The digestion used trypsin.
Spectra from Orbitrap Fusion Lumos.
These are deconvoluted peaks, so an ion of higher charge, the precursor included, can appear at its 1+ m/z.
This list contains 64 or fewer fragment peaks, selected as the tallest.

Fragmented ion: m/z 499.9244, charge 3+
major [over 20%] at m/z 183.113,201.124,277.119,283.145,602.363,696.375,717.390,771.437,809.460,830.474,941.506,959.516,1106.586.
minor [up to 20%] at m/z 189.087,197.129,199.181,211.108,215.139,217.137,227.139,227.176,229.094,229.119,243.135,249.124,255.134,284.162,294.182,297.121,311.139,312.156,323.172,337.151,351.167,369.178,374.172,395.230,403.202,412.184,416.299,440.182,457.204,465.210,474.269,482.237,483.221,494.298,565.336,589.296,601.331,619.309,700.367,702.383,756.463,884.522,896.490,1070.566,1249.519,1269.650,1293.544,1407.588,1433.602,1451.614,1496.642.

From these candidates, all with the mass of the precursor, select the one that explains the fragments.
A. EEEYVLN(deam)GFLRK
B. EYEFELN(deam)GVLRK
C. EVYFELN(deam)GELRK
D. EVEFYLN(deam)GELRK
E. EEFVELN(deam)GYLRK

C, sequence EVYFELN(deam)GELRK. Tally of matched b and y ions: 1 for A, 1 for B, 8 for C, 6 for D and 1 for E.

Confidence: secure
Ion assignments: y3 at 416.30; y5 at 602.36; y6 at 717.39; y7 at 830.47; y8 at 959.52; y9 at 1106.59; y10 at 1269.65; b2 at 229.12; y6-NH3 at 700.37; y8-H2O at 941.51; b2-H2O at 211.11; b3-H2O at 374.17; a2 at 201.12; int(EL-CO) at 215.14; int(EL) at 243.14; int(FE-CO) at 249.12; int(FE) at 277.12; int(YF-CO) at 283.15; int(YF) at 311.14; int(YFE) at 440.18